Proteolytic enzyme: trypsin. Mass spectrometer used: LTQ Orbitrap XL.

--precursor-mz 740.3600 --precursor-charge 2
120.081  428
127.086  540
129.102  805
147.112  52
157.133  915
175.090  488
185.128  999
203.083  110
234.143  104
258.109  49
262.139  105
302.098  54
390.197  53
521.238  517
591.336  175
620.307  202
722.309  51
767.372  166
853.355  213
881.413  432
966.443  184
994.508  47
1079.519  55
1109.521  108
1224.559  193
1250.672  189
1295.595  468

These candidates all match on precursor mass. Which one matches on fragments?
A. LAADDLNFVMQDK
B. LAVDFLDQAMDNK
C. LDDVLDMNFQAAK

Answer: A (LAADDLNFVMQDK).

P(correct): 0.99
Ion assignments: y1 147.112 | y2 262.139 | y3 390.197 | y4 521.238 | y5 620.307 | y6 767.372 | y7 881.413 | y8 994.508 | y9 1109.521 | y10 1224.559 | y11 1295.595 | b2 185.128 | y1-H2O 129.102 | a2 157.133 | int AAD 258.109 | int ADD 302.098 | F immonium 120.081